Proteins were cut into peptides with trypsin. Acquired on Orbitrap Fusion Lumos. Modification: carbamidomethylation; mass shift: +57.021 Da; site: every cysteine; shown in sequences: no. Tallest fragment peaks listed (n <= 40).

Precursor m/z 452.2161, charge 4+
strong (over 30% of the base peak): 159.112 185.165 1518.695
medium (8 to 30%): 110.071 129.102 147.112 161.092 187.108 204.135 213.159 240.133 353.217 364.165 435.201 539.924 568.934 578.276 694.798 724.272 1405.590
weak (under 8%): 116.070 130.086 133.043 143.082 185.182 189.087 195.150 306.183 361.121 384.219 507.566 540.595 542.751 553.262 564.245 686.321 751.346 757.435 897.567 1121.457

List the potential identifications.
TSVLQRPYHCEACGK
Chance of being right: 99%

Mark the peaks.
mz,ion
110.071,imm. H
129.102,y_1-H2O+
130.086,y_1-NH3+
133.043,imm. C(cam)
147.112,y_1+
161.092,a_2+
185.165,internal VL-CO
187.108,y_2-NH3+
189.087,b_2+
204.135,y_2+
213.159,internal VL
364.165,y_3+
435.201,y_4+
539.924,y_13+++
564.245,y_5+
568.934,y_14+++
686.321,b_11++
694.798,y_11-NH3++
724.272,y_6+
751.346,y_12-NH3++
1121.457,y_9+
1405.590,y_11+
1518.695,y_12+

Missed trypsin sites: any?
None present.

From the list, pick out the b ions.
b2 and b11.

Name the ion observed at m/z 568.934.
The signal at m/z 568.934 is annotated y_14+++: the last 14 residues (SVLQRPYHCEACGK), charge 3+.

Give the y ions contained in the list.
y1, y2, y3, y4, y5, y6, y9, y11, y12, y13 and y14.